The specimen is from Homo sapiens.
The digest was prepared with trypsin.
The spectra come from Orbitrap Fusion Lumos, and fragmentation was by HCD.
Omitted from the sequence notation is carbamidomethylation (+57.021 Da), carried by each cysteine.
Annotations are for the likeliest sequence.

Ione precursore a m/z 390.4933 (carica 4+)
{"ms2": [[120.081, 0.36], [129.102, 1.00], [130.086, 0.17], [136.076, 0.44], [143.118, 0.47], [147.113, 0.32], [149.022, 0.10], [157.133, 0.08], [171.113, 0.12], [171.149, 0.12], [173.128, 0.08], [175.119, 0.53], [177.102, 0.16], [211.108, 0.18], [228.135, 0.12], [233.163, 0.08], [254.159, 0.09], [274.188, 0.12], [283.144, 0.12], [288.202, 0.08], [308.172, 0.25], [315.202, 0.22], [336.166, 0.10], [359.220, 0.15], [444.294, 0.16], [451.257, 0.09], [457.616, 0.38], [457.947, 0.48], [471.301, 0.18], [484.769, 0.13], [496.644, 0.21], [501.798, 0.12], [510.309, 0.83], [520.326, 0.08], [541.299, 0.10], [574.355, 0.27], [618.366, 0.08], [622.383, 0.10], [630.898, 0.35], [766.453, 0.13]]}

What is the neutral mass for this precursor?
First m/z − 1.00728, then × 4: 1557.944 Da.

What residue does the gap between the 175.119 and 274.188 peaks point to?
They sit 99.069 apart, and that matches valine (V) (residue mass 99.068).

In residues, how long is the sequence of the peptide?
Residues: 14.

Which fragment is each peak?
| m/z | ion |
|---|---|
| 175.119 | y1 +R |
| 274.188 | y2 +V |
| 444.294 | y4 +GL |
| 766.453 | y7 +PPQ |
| 510.309 | y9^2 +PR |
| 574.355 | y10^2 +K |
| 630.898 | y11^2 +L |
| 496.644 | y13^3 +VQ |
| 171.113 | b2 +AV |
| 501.798 | y9-NH3^2 |
| 622.383 | y11-NH3^2 |
| 143.118 | a2 |
| 520.326 | prec^3 |

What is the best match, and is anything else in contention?
1) AVQLKPRPPQGLVR (prob. 0.99)

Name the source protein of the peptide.
Mannosyl-oligosaccharide glucosidase (MOGS, Q13724), residues 661 to 674.

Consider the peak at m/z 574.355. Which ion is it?
Peak m/z 574.355 -> y10^2: the last 10 residues (KPRPPQGLVR), charge 2+.